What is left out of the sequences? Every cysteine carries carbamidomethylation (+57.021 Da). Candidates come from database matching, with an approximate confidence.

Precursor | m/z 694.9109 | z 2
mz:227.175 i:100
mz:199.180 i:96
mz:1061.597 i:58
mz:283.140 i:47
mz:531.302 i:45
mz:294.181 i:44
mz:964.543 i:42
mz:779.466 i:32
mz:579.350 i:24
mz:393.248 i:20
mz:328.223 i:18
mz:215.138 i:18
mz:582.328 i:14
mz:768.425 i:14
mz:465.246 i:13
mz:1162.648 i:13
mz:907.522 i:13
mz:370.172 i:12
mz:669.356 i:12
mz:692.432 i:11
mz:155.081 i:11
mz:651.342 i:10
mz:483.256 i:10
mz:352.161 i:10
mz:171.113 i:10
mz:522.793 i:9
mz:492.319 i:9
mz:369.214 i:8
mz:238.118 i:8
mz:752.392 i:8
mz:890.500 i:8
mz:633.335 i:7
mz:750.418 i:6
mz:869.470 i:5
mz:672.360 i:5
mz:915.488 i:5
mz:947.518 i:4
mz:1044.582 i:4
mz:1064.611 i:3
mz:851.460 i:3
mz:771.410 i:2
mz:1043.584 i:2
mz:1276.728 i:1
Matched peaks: 294.181 is y2 +FK, 393.248 is y3 +V, 492.319 is y4 +V, 579.350 is y5 +S, 692.432 is y6 +L, 779.466 is y7 +S, 907.522 is y8 +Q, 964.543 is y9 +G, 1061.597 is y10 +P, 531.302 is y10^2, 1162.648 is y11 +T, 227.175 is b2 +IL, 328.223 is b3 +T, 890.500 is y8-17, 947.518 is y9-17, 1043.584 is y10-18, 522.793 is y10-17^2, 199.180 is a2, 155.081 is internal PG, 215.138 is internal LT, 283.140 is internal PGQ, 369.214 is internal LTPG, 370.172 is internal PGQS, 483.256 is internal PGQSL
Call: ILTPGQSLSVVFK, probability 0.99
Formula: C65H109N15O18; Theoretical neutral mass: 1387.8075 Da; Share of listed intensity explained: 82%; Backbone bonds with an ion: 10 of 12; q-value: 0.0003; Protein match: Complement C4 (LOC106573398, A0ABM3EVL7)

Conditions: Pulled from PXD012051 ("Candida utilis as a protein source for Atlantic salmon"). The sample material stems from Salmo salar. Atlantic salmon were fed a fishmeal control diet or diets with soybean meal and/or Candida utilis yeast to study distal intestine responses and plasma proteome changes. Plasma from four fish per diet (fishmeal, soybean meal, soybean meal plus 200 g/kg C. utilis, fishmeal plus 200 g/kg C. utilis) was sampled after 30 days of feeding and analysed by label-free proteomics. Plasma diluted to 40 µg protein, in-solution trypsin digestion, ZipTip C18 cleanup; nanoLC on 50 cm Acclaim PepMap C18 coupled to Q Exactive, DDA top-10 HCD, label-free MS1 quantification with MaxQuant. Conditions of this sample: material: blood plasma. Protease: trypsin. Spectra from Q Exactive.